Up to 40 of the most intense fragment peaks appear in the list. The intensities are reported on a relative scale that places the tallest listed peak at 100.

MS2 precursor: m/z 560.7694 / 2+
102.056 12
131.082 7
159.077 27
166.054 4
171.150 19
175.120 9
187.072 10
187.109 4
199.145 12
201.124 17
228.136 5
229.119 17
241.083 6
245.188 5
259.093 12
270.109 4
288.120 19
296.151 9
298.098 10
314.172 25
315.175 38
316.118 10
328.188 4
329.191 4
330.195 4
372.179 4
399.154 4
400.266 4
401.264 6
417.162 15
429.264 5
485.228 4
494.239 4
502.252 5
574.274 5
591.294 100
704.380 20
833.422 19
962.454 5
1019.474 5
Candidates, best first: {"TGEELPSMTR": "99%"}
Modified residues: none
Molecular formula: C45H77N13O18S
Cleavages seen: 6 of 9
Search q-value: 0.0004
Protein match: ABC transporter domain-containing protein (AXG93_673s1320, A0A176WKS9)
Residues: 827-836
Organism: Marchantia polymorpha
Precursor neutral mass: 1119.524 Da
Annotation: 102.056 E immonium, 131.082 a2, 159.077 b2, 175.120 y1, 187.072 internal GE, 241.083 internal EE-H2O, 259.093 internal EE, 270.109 b3-H2O, 288.120 b3, 296.151 y5++, 316.118 internal GEE, 372.179 internal EEL, 399.154 b4-H2O, 417.162 b4, 494.239 y4, 591.294 y5, 704.380 y6, 833.422 y7

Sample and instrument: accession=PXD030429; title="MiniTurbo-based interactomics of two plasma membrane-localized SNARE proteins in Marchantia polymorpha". Origin (species): Marchantia polymorpha. The enzyme used for digestion was trypsin. Spectra were recorded on Q Exactive using HCD fragmentation.